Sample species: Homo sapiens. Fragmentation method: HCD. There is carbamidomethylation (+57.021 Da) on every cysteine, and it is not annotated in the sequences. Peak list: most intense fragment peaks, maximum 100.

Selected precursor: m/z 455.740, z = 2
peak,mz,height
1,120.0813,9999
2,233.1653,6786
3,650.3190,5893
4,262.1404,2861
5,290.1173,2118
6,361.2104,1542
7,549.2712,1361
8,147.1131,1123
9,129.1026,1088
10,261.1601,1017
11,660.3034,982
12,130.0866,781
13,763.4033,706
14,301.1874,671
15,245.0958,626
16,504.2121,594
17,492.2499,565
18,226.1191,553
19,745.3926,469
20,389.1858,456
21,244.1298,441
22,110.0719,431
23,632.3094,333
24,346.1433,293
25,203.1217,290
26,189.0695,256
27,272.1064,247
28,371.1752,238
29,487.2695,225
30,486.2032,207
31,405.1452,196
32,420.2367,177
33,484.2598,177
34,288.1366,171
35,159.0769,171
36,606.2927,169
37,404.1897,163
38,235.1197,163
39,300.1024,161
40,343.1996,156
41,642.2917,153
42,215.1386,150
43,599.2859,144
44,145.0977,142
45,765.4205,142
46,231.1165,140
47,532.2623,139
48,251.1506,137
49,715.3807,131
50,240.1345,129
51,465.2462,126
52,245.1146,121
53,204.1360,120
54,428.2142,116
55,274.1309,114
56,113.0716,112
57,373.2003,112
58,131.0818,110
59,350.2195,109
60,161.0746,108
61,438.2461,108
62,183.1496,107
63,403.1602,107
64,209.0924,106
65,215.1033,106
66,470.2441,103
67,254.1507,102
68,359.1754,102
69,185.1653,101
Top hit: FLTGMVDK - high
Molecular formula: C41H67N9O12S | Calculated monoisotopic mass: 909.4630 Da | Intensity explained: 83% | Bonds covered: 7 of 7 | Taxon: Homo sapiens | Observed mass: 909.465 Da | Order not fixed by the main ion series: none
Peaks accounted for:
mz,ion
120.0813,immonium F
129.1026,y1-H2O
130.0866,y1-NH3
131.0818,TG-CO internal
147.1131,y1
159.0769,TG internal
161.0746,GM-CO internal
189.0695,GM internal
203.1217,MV-CO internal
215.1033,VD internal
215.1386,LT internal
231.1165,MV internal
233.1653,a2
244.1298,y2-H2O
245.1146,y2-NH3
261.1601,b2
262.1404,y2
272.1064,TGM-H2O internal
288.1366,GMV internal
290.1173,TGM internal
343.1996,y3-H2O
346.1433,MVD internal
361.2104,y3
373.2003,y7-H2O(2+)
389.1858,TGMV internal
492.2499,y4
532.2623,b5-H2O
549.2712,y5
632.3094,y6-H2O
650.3190,y6
745.3926,y7-H2O
763.4033,y7